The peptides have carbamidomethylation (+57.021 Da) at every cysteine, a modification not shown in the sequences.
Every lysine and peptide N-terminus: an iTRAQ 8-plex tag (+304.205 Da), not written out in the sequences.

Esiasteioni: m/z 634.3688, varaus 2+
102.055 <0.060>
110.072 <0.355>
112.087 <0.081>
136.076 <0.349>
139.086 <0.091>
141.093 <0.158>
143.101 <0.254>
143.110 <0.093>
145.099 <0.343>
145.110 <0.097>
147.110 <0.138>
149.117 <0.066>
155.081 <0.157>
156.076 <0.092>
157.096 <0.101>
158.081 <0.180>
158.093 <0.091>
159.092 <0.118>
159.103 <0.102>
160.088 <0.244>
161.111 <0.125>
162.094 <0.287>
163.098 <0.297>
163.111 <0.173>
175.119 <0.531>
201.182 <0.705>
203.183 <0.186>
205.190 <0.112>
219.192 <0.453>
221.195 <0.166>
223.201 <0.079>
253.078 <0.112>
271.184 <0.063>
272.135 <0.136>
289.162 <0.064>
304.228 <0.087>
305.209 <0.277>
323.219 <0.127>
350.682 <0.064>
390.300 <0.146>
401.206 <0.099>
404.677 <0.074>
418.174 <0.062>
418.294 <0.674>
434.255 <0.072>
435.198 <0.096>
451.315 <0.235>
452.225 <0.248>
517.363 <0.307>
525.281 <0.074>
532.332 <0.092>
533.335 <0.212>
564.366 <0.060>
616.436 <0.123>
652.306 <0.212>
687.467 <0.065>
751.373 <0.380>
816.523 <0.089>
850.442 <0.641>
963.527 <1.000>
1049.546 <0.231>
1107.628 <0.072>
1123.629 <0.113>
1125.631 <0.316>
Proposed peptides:
1. LVVAEYNR (99%)
Intensity explained: 33%
Bonds covered: 7 of 7
Protein: Putative cysteine proteinase (C7M84_013855, A0A3R7QHX6)
Protein positions: 328-335
Protein's organism: Penaeus vannamei
Stretches of unproven order: none
Peaks accounted for:
102.055 <0.060> immonium E
110.072 <0.355> unassigned
112.087 <0.081> immonium R-17
136.076 <0.349> immonium Y
139.086 <0.091> unassigned
141.093 <0.158> unassigned
143.101 <0.254> unassigned
143.110 <0.093> unassigned
145.099 <0.343> unassigned
145.110 <0.097> unassigned
147.110 <0.138> unassigned
149.117 <0.066> unassigned
155.081 <0.157> unassigned
156.076 <0.092> unassigned
157.096 <0.101> unassigned
158.081 <0.180> unassigned
158.093 <0.091> y1-17
159.092 <0.118> unassigned
159.103 <0.102> unassigned
160.088 <0.244> unassigned
161.111 <0.125> unassigned
162.094 <0.287> unassigned
163.098 <0.297> unassigned
163.111 <0.173> unassigned
175.119 <0.531> y1
201.182 <0.705> unassigned
203.183 <0.186> unassigned
205.190 <0.112> unassigned
219.192 <0.453> unassigned
221.195 <0.166> unassigned
223.201 <0.079> unassigned
253.078 <0.112> unassigned
271.184 <0.063> unassigned
272.135 <0.136> y2-17
289.162 <0.064> y2
304.228 <0.087> unassigned
305.209 <0.277> unassigned
323.219 <0.127> unassigned
350.682 <0.064> unassigned
390.300 <0.146> a1
401.206 <0.099> unassigned
404.677 <0.074> unassigned
418.174 <0.062> unassigned
418.294 <0.674> b1
434.255 <0.072> unassigned
435.198 <0.096> y3-17
451.315 <0.235> unassigned
452.225 <0.248> y3
517.363 <0.307> b2
525.281 <0.074> unassigned
532.332 <0.092> unassigned
533.335 <0.212> unassigned
564.366 <0.060> unassigned
616.436 <0.123> b3
652.306 <0.212> y5
687.467 <0.065> b4
751.373 <0.380> y6
816.523 <0.089> unassigned
850.442 <0.641> y7
963.527 <1.000> unassigned
1049.546 <0.231> unassigned
1107.628 <0.072> unassigned
1123.629 <0.113> unassigned
1125.631 <0.316> unassigned

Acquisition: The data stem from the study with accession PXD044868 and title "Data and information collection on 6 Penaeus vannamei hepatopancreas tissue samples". Taxon: Penaeus vannamei. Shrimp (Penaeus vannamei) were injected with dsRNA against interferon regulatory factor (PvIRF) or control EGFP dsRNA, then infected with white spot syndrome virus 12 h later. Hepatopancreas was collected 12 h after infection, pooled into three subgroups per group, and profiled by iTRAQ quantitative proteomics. Recorded for this sample: material: hepatopancreas; treatment: white spot syndrome virus infection; time: 12 h post infection. Protease used: trypsin. The mass spectrometer used for acquisition was Q Exactive HF.